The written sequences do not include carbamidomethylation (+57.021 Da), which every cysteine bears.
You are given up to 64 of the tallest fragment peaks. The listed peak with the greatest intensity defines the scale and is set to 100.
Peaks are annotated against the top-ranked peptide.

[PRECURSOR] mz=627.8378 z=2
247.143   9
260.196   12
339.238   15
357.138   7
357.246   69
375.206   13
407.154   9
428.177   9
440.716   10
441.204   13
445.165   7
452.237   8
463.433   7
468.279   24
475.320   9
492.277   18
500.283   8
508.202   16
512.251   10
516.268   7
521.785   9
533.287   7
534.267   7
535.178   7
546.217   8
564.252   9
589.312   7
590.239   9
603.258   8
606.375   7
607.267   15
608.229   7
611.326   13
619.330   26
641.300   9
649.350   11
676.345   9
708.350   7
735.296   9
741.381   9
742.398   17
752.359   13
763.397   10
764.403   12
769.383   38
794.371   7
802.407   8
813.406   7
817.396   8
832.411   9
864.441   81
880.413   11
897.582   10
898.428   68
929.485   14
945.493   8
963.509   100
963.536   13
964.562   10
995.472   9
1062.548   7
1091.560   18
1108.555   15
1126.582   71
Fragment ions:
m/z 260.196: y2+
m/z 339.238: y3-H2O+
m/z 357.246: y3+
m/z 407.154: NYE internal
m/z 440.716: b7-H2O++
m/z 441.204: b7-NH3++
m/z 468.279: y4-H2O+
m/z 492.277: b4+
m/z 508.202: TNYE internal
m/z 619.330: prec-NH3++
m/z 649.350: y5+
m/z 752.359: b6-NH3+
m/z 763.397: y6+
m/z 769.383: b6+
m/z 864.441: y7+
m/z 880.413: b7-H2O+
m/z 898.428: b7+
m/z 945.493: y8-H2O+
m/z 963.509: y8+
m/z 995.472: b8+
m/z 1108.555: b9+
m/z 1126.582: y9+
Proposed sequence: KYVTNYEPLK
Confidence: very strong
Elemental formula: C59H91N13O17
Bond coverage: 9 of 9
From protein: C3/C5 convertase (LOC115157306, A0A673X8R7)
Residues: 742-751
Neutral mass: 1253.661 Da
Residues whose order the peaks leave open: none

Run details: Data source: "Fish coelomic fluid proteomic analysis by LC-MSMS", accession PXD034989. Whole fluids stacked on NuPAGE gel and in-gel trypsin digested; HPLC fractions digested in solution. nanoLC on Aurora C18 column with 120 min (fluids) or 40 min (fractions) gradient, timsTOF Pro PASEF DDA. Protein digestion was performed with trypsin. Run on timsTOF Pro.